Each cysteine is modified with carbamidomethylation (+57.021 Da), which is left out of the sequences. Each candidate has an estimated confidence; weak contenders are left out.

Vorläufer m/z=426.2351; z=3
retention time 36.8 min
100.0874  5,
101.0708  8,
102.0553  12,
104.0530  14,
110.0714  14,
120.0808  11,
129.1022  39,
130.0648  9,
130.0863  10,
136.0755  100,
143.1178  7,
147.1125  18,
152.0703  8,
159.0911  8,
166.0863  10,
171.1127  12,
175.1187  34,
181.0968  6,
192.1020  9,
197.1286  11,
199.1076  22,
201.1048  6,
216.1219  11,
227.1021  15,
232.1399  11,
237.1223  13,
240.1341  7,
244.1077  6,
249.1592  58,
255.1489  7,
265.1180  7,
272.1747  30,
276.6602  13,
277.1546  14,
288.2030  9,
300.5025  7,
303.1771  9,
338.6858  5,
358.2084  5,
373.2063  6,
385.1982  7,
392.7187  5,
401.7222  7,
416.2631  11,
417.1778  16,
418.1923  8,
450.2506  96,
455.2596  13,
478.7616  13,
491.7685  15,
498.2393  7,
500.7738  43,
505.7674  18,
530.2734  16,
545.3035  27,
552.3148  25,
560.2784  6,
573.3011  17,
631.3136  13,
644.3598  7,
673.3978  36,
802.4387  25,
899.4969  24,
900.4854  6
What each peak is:
- 175.1187: y1+
- 288.2030: y2+
- 416.2631: y3+
- 545.3035: y4+
- 673.3978: y5+
- 802.4387: y6+
- 401.7222: y6++
- 899.4969: y7+
- 450.2506: y7++
- 300.5025: y7+++
- 500.7738: y8++
- 277.1546: b2+
- 392.7187: y6-H2O++
- 491.7685: y8-H2O++
- 573.3011: y9-H2O++
- 249.1592: a2+
- 171.1127: internal TP-CO
- 181.0968: internal TP-H2O
- 199.1076: internal TP
- 227.1021: internal PE
- 237.1223: internal YT-CO
- 265.1180: internal YT
- 101.0708: immonium Q
- 102.0553: immonium E
- 136.0755: immonium Y
ID: LYTPEKEQLR, very high, 99%
Monoisotopic mass: 1275.6823 Da
Bond coverage: 8 of 9
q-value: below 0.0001
Measured neutral mass: 1275.683 Da
Residues whose order the peaks leave open: L1-Y2

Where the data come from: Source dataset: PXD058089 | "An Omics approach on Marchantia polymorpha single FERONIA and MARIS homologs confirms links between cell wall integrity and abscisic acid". The biological source of the sample is Marchantia polymorpha. The sample: run type: fraction series; material: thallus with rhizoids; pooled conditions: Tak-1, Tak-2, Mpfer-1, Mpmri-1; extract: strong cation exchange fractionation; fraction: SCX fraction 8. The proteins underwent trypsin digestion. Instrument: Q Exactive Plus, HCD.